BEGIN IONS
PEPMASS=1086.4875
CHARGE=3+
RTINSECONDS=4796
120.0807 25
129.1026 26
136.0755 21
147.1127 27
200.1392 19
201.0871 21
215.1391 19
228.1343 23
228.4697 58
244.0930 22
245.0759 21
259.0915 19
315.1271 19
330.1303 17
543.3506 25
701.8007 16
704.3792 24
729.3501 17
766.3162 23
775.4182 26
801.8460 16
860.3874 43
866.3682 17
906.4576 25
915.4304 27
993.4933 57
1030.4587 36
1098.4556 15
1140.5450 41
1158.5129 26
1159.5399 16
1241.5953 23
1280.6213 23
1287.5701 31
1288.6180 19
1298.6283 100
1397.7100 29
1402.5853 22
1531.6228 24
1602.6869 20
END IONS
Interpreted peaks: imm(F) at 120.0807; y_1-H2O at 129.1026; y_1 at 147.1127; int. EA at 201.0871; a_2 at 215.1391; int. DQ at 244.0930; int. ED at 245.0759; int. EE at 259.0915; int. EAE at 330.1303; b_11²⁺ at 701.8007; y_6 at 704.3792; b_6 at 729.3501; b_12²⁺ at 766.3162; y_7 at 775.4182; b_13²⁺ at 801.8460; b_14²⁺ at 866.3682; y_8 at 906.4576; b_7 at 915.4304; y_9 at 993.4933; b_8 at 1030.4587; y_10 at 1140.5450; b_9 at 1158.5129; y_11 at 1241.5953; y_12-H2O at 1280.6213; b_10 at 1287.5701; y_12 at 1298.6283; y_13 at 1397.7100; b_11 at 1402.5853; b_12 at 1531.6228; b_13 at 1602.6869
Peptide call: ELTDRNWDQEDEAEEVGTFSMASEEVLK (99%)
Theoretical neutral mass: 3256.4354 Da; Explained intensity: 76%; Backbone bonds with an ion: 18 of 27; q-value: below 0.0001; Taxon: Homo sapiens; Precursor neutral mass: 3256.441 Da

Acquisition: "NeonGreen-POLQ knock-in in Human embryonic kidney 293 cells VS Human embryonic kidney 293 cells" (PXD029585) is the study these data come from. Species: Homo sapiens. Conditions of this sample: strain: HEK-293T; material: nuclear extract; extract: mNeonGreen-Trap immunoprecipitation. The protein sample was treated with trypsin for digestion. Acquisition details: instrument Orbitrap Exploris 480, fragmentation HCD.